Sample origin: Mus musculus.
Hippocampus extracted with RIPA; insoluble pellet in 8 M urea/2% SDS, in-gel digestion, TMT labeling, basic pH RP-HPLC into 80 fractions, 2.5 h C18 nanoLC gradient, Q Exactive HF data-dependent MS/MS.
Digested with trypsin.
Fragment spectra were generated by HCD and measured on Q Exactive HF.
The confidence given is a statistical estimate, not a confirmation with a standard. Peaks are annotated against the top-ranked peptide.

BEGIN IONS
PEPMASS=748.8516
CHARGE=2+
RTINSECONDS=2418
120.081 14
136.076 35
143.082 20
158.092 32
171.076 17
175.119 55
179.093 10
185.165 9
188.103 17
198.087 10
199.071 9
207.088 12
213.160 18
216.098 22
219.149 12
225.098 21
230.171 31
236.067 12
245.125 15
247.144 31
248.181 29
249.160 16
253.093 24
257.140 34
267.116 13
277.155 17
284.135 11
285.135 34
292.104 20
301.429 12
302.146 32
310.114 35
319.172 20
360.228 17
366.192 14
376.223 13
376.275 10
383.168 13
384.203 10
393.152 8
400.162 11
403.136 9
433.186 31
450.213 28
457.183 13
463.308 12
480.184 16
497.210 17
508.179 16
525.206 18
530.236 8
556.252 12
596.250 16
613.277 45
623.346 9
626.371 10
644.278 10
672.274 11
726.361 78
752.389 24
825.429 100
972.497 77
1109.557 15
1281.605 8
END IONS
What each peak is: 120.081 imm. F, 136.076 imm. Y, 158.092 y1-NH3, 175.119 y1, 185.165 int(VL-CO), 188.103 a2, 198.087 b2-H2O, 199.071 b2-NH3, 213.160 int(VL), 216.098 b2, 219.149 int(FV-CO), 225.098 int(DH-CO), 245.125 a3, 247.144 int(FV), 249.160 int(LY-CO), 253.093 int(DH), 257.140 int(HF-CO), 277.155 int(LY), 285.135 int(HF), 302.146 y3-NH3, 310.114 int(GDH), 319.172 y3, 360.228 int(FVL), 376.223 int(VLY), 384.203 int(HFV), 400.162 int(DHF), 433.186 y4-NH3, 450.213 y4, 457.183 int(GDHF), 497.210 a5, 508.179 b5-NH3, 525.206 b5, 596.250 y5-NH3, 613.277 y5, 644.278 a6, 672.274 b6, 726.361 y6, 825.429 y7, 972.497 y8, 1109.557 y9, 1281.605 y11
Putative peptide: NTGDHFVLYMGSR (secure)
PTMs: none
Molecular formula: C65H97N19O20S
Monoisotopic mass: 1495.6878 Da
Mass error: +0.6 ppm
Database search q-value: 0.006
Neutral mass: 1495.689 Da